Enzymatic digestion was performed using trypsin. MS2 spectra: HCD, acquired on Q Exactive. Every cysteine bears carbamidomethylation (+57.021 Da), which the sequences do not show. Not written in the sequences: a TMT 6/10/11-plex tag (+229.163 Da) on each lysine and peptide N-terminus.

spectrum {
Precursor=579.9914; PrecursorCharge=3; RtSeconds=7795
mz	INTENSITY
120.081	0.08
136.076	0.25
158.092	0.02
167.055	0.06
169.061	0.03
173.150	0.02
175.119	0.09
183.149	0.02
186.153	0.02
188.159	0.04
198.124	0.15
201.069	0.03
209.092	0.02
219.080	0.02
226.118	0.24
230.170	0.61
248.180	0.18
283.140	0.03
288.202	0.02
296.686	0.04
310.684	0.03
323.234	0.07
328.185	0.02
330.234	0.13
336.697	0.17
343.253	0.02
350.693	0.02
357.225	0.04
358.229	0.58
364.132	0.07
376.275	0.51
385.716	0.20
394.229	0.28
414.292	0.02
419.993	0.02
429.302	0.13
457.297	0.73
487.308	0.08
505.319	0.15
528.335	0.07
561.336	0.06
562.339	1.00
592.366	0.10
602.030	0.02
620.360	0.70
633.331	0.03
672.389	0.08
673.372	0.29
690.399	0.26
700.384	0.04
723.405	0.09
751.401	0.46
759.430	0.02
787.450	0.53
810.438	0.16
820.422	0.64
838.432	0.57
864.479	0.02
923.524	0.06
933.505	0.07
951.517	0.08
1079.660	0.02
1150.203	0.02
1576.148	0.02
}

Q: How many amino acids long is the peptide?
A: 11 amino acid residues.

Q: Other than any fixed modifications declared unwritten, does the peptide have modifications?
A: Negative.

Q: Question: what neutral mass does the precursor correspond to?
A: 1736.952 Da, found by subtracting 1.00728 from the m/z and multiplying the difference by 3.

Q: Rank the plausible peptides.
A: QVYMSLPQGEK (secure)

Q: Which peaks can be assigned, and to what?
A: 376.275 = y1; 505.319 = y2; 562.339 = y3; 690.399 = y4; 787.450 = y5; 394.229 = y5++; 358.229 = b1; 457.297 = b2; 620.360 = b3; 751.401 = b4; 838.432 = b5; 951.517 = b6; 487.308 = y2-H2O; 672.389 = y4-H2O; 673.372 = y4-NH3; 336.697 = y4-H2O++; 385.716 = y5-NH3++; 820.422 = b5-H2O; 933.505 = b6-H2O; 330.234 = a1; 429.302 = a2; 592.366 = a3; 723.405 = a4; 810.438 = a5; 923.524 = a6; 198.124 = internal PQ-CO; 201.069 = internal MS-H2O; 219.080 = internal MS; 226.118 = internal PQ; 283.140 = internal PQG; 136.076 = Imm-Y; 230.170 = whole tag

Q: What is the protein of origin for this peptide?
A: Glutamine synthetase (GLUL, P15104), residues 15 to 25.

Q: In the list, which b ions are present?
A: b1, b2, b3, b4, b5 and b6.